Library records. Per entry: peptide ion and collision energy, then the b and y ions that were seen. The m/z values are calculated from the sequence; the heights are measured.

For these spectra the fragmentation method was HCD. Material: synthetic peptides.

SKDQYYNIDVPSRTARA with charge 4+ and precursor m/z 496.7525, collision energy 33
216.134 40 b2
331.161 30 b3
379.717 370 y7++
418.241 20 y4
429.251 999 y8++
459.220 80 b4
486.765 889 y9++
543.307 320 y10++
600.328 699 y11++
622.283 210 b5
681.860 90 y12++
758.427 10 y7
785.346 40 b6
899.389 60 b7

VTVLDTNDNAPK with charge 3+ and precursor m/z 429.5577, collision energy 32
147.113 212 y1
201.123 999 b2
244.166 787 y2
300.192 37 b3
315.203 187 y3
429.246 649 y4
528.303 12 b5
544.273 225 y5
658.315 125 y6
759.363 12 y7
874.390 37 y8
987.474 62 y9

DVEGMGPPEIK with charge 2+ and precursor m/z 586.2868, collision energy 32
147.113 173 y1
215.103 653 b2
260.197 135 y2
292.176 38 y5++
320.687 38 y6++
344.145 96 b3
386.207 38 y7++
389.239 38 y3
401.167 211 b4
486.292 192 y4
583.345 634 y5
640.366 999 y6
771.407 211 y7
828.428 749 y8
957.471 577 y9

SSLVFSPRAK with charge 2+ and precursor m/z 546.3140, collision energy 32
175.071 70 b2
288.155 310 b3
353.206 30 y6++
387.224 90 b4
402.740 70 y7++
459.282 70 y8++
471.304 130 y4
502.798 30 y9++
558.336 320 y5
705.404 999 y6
804.473 360 y7
917.557 50 y8

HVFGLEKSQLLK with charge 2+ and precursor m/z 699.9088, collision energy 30
147.113 130 y1
237.135 799 b2
260.197 70 y2
373.281 30 y3
384.203 90 b3
554.309 30 b5
570.314 70 b10++
581.845 90 y10++
588.372 60 y5
626.856 60 b11++
631.379 130 y11++
683.351 90 b6
716.466 30 y6
845.509 80 y7
1015.615 180 y9
1139.621 30 b10
1162.683 999 y10
1252.705 30 b11
1261.751 100 y11

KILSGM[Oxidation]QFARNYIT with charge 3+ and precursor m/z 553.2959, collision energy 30
120.066 559 y1
233.150 50 y2
242.186 50 b2
323.683 50 b6++
355.270 90 b3
369.201 10 y6++
387.713 40 b7++
442.302 20 b4
461.247 40 b8++
499.324 80 b5
574.816 40 b10++
631.837 669 b11++
646.359 70 b6
713.369 999 b12++
737.394 100 y6
769.911 160 b13++
774.418 60 b7
884.462 30 y7
1012.521 10 y8